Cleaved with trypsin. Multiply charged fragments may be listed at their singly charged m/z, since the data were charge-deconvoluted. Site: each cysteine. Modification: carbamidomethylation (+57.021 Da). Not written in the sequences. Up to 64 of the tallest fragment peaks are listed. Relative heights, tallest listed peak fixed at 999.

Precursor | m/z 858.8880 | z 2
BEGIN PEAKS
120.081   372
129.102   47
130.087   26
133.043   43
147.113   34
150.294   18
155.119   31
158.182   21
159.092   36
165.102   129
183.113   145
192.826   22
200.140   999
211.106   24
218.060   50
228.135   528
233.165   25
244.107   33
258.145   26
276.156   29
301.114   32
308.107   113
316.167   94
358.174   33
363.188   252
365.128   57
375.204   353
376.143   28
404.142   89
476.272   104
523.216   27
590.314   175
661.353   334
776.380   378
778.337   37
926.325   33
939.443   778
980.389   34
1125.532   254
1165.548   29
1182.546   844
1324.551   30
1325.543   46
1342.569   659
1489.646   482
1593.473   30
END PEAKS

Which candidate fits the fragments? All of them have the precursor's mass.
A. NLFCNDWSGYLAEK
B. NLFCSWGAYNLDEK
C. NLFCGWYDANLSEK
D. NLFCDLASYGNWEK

C, namely NLFCGWYDANLSEK.

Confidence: secure
Explained peaks:
mz,ion
120.081,imm. F
129.102,y1-18
130.087,y1-17
133.043,imm. C(cam)
147.113,y1
159.092,imm. W
200.140,a2
211.106,b2-17
218.060,int(CG)
228.135,b2
244.107,int(GW)
258.145,y2-18
276.156,y2
301.114,int(DAN)
308.107,int(FC)
358.174,b3-17
363.188,y3
365.128,int(FCG)
375.204,b3
404.142,int(CGW)
476.272,y4
590.314,y5
661.353,y6
776.380,y7
778.337,b6
939.443,y8
1125.532,y9
1182.546,y10
1325.543,y11-17
1342.569,y11
1489.646,y12